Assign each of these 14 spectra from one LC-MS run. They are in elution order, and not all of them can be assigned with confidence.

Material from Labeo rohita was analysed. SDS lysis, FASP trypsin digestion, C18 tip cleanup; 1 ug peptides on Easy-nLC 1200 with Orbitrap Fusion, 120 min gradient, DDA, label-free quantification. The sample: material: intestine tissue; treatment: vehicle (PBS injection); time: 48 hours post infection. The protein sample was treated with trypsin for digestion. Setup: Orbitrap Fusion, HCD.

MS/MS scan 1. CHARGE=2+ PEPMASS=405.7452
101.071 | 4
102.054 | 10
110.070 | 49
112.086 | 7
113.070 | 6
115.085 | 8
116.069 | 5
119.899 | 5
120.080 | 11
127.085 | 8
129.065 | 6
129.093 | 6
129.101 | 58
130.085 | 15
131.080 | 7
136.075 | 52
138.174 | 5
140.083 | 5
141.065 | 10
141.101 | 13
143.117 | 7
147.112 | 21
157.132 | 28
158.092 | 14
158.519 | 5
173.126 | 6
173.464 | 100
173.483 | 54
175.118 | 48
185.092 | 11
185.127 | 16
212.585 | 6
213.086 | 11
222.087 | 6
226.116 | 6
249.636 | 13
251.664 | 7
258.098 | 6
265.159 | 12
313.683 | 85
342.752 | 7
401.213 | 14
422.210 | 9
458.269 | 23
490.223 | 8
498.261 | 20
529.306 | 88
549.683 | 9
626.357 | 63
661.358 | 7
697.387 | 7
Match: unassigned

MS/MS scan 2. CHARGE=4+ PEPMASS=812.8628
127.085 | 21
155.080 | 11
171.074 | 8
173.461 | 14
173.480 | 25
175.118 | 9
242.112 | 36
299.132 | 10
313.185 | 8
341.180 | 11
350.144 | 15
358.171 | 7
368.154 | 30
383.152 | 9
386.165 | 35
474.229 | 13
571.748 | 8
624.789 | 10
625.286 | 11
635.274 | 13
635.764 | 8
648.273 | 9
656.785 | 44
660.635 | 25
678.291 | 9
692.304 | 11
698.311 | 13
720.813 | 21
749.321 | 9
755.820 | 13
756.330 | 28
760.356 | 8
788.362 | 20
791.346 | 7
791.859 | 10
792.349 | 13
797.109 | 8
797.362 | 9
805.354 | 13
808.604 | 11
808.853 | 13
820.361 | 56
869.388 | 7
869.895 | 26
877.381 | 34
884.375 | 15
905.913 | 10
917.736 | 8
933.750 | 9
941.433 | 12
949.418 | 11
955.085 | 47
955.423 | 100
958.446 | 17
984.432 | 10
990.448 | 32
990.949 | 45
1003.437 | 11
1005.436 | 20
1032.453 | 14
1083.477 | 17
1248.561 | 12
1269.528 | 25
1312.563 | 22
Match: unassigned

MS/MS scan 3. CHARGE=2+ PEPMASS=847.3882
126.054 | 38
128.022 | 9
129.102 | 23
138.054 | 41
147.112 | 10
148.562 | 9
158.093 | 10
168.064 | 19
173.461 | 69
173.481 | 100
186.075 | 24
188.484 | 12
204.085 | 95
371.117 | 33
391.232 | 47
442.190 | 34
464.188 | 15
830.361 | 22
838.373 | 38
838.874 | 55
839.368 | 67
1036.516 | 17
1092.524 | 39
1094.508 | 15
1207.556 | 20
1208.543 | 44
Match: no reliable match

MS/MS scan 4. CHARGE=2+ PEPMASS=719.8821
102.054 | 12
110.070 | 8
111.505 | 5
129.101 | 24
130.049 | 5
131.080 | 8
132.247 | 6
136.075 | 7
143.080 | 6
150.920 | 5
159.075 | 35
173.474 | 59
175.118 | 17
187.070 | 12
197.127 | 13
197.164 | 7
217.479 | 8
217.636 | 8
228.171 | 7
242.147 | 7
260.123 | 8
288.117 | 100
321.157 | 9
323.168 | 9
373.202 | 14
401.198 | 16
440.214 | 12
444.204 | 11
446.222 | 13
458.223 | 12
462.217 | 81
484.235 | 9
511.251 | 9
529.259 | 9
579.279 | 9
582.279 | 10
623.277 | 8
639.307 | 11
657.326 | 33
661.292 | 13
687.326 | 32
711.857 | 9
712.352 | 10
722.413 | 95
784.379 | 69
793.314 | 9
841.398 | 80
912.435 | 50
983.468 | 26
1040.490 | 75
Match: TGTLTENRMLFR
Confidence: speculative
Competing matches: none close
Fragment matches: 102.054 = E immonium; 131.080 = a2; 159.075 = b2; 175.118 = y1; 260.123 = b3; 373.202 = b4; 722.413 = y5

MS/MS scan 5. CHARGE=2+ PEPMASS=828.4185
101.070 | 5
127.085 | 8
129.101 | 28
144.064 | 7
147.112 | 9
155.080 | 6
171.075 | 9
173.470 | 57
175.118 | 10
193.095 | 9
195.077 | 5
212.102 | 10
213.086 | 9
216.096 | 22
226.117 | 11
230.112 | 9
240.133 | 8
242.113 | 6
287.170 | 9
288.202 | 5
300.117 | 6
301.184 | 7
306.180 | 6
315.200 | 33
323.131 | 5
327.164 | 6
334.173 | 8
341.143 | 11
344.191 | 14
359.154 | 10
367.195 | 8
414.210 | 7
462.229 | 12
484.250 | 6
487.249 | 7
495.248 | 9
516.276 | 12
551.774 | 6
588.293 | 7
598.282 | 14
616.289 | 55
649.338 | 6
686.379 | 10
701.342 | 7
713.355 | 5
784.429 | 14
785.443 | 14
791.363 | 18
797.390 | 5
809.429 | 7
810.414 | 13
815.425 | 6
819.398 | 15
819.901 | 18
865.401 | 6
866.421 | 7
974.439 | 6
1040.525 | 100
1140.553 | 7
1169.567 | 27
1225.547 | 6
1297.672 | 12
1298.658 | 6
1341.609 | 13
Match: no peptide assigned

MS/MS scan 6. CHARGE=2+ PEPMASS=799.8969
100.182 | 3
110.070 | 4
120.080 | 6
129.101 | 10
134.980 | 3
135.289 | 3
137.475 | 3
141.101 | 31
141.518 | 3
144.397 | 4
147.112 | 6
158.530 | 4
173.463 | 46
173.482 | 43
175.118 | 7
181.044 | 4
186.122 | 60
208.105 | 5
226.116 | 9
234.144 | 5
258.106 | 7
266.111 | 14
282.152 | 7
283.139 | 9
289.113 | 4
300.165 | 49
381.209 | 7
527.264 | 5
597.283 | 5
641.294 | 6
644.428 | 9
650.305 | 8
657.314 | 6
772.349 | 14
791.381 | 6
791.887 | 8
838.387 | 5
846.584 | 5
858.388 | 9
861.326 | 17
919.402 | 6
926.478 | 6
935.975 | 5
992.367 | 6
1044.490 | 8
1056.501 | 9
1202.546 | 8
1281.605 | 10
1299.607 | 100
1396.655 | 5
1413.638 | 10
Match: unassigned

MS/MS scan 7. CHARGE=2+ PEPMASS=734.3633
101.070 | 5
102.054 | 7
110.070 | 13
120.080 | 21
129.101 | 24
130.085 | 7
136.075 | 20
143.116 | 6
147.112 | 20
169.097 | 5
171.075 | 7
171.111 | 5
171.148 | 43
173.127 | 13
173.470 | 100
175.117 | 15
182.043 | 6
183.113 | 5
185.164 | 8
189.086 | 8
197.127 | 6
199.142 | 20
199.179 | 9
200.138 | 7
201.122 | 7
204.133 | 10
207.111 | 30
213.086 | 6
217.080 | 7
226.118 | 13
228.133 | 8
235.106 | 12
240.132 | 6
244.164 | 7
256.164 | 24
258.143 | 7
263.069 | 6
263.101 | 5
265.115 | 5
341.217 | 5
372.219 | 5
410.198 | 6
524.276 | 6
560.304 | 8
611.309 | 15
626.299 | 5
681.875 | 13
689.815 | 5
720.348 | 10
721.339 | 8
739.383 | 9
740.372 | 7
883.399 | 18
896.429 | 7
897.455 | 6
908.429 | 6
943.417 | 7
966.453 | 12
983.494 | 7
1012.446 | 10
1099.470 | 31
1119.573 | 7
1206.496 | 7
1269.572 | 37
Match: VVGLSEYSDELEK
Confidence: good
Competing matches: none close
Explained intensity: 35%
Stretches of unproven order: S8-E12
Fragment matches: 102.054 = E immonium; 129.101 = y1-H2O; 130.085 = y1-NH3; 136.075 = Y immonium; 147.112 = y1; 171.148 = a2; 199.142 = b2; 256.164 = b3; 258.143 = y2-H2O; 720.348 = y6; 883.399 = y7; 1012.446 = y8; 1099.470 = y9; 1269.572 = y11

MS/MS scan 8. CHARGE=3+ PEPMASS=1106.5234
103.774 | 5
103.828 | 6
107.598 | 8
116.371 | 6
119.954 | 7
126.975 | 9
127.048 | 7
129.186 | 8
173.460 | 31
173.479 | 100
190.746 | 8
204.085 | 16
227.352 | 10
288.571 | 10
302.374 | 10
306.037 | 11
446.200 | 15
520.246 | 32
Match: unassigned

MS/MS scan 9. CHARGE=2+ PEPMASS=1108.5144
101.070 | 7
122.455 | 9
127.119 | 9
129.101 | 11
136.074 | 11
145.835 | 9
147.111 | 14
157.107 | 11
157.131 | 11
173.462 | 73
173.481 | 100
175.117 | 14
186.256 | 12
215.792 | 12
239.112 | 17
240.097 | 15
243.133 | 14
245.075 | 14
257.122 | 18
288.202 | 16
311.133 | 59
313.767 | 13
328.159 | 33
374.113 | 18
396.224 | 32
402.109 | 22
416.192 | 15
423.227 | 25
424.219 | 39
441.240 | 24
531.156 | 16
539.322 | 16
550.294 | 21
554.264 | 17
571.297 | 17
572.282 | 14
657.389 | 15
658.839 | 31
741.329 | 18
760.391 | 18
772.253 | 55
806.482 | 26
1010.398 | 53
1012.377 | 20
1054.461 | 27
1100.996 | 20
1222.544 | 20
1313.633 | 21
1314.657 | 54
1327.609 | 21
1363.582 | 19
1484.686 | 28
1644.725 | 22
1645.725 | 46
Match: QQAIMPGQSYELEDGTSSFK
Confidence: good
Competing matches: none close
Explained intensity: 27%
Stretches of unproven order: P6-E13, D14-F19
Fragment matches: 101.070 = a1; 129.101 = y1-H2O; 136.074 = Y immonium; 147.111 = y1; 239.112 = b2-H2O; 240.097 = b2-NH3; 257.122 = b2; 311.133 = b3-NH3; 328.159 = b3; 423.227 = b4-H2O; 424.219 = b4-NH3; 441.240 = b4; 554.264 = b5-H2O; 572.282 = b5; 741.329 = y7; 1644.725 = y15

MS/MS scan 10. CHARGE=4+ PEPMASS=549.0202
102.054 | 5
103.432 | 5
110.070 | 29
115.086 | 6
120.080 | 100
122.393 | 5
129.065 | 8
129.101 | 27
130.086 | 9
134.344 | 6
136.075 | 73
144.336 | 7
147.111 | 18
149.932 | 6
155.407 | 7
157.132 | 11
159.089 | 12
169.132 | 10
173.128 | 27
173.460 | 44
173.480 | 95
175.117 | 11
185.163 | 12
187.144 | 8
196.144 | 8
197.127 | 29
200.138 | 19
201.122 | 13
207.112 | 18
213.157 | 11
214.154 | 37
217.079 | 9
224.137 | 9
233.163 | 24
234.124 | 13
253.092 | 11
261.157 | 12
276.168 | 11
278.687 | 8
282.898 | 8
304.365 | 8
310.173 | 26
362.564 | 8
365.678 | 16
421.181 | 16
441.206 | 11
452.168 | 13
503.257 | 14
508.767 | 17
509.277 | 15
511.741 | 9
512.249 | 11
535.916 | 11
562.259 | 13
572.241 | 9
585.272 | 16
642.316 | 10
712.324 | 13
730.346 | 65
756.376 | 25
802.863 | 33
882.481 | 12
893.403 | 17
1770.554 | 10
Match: QIFSLPGHC[Carbamidomethyl]FLYPAHDYK
Confidence: good
Competing matches: none close
Explained intensity: 53%
Stretches of unproven order: Q1-L5, P6-L11, P13-A14, H15-D16
Fragment matches: 110.070 = H immonium; 120.080 = F immonium; 129.101 = y1-H2O; 130.086 = y1-NH3; 136.075 = Y immonium; 147.111 = y1; 173.128 = internal-SL-CO; 201.122 = internal-SL; 214.154 = a2; 224.137 = b2-H2O; 233.163 = internal-IF-CO; 253.092 = internal-HD; 261.157 = internal-IF; 310.173 = y2; 365.678 = y6++; 421.181 = internal-PAHD; 452.168 = internal-PGHC[Carbamidomethyl]; 511.741 = b9-H2O++; 562.259 = y4; 585.272 = b10-H2O++; 642.316 = b11-NH3++; 730.346 = y6; 802.863 = y13++; 893.403 = y7

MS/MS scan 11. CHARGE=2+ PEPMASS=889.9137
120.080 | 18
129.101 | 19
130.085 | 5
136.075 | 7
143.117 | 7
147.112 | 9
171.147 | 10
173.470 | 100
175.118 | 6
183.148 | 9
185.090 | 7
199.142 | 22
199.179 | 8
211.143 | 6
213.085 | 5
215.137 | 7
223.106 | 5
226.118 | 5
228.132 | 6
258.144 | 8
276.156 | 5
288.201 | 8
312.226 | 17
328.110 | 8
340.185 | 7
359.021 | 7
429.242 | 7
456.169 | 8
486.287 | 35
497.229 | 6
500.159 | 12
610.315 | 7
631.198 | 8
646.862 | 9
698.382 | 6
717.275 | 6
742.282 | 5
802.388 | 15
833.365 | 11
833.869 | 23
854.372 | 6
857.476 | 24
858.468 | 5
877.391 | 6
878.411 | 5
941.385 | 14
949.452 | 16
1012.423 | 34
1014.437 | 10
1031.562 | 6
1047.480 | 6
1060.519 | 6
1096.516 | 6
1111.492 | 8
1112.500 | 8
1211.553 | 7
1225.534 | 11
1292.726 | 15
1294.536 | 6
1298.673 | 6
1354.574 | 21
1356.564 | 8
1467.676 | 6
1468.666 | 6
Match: IPDDQNFFSNDPLEK
Confidence: firm
Competing matches: none close
Explained intensity: 23%
Stretches of unproven order: D3-N6, S9-D11, P12-L13
Fragment matches: 120.080 = F immonium; 129.101 = y1-H2O; 130.085 = y1-NH3; 147.112 = y1; 183.148 = a2; 211.143 = b2; 258.144 = y2-H2O; 276.156 = y2; 486.287 = y4; 802.388 = y7; 833.365 = y14++; 949.452 = y8; 1096.516 = y9

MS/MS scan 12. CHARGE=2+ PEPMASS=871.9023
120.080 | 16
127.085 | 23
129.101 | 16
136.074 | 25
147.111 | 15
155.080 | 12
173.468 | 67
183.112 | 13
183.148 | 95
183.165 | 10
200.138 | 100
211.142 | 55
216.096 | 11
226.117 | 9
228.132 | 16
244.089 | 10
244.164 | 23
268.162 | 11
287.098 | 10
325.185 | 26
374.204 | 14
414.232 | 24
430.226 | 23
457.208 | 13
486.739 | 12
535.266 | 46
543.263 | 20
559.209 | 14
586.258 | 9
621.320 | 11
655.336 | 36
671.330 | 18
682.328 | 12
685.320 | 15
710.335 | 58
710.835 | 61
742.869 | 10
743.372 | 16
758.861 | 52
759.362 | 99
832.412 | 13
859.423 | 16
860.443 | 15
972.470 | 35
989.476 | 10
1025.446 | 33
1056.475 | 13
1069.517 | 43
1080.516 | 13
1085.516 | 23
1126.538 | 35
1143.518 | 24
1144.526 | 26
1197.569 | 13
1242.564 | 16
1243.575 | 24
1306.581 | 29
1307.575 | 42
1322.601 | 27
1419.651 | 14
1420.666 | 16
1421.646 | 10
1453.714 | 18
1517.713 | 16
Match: no peptide assigned

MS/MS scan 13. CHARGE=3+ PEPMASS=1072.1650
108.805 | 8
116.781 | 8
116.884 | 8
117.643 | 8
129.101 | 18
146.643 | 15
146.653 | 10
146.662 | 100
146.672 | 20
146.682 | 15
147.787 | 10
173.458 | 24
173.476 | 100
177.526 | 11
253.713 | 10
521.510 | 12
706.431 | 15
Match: unassigned

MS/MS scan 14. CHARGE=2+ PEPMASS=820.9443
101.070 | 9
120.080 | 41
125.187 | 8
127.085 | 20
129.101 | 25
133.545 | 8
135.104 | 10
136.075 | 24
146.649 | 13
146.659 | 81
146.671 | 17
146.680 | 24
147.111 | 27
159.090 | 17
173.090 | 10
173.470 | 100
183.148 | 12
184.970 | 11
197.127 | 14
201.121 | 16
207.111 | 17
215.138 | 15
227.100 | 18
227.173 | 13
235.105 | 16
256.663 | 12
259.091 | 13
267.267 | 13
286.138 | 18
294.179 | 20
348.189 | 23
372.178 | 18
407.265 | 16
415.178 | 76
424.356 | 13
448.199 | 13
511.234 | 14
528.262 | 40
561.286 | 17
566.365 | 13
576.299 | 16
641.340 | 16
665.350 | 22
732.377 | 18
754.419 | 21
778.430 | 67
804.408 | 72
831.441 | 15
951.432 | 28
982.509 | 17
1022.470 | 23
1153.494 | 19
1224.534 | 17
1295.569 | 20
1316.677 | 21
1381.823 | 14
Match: unknown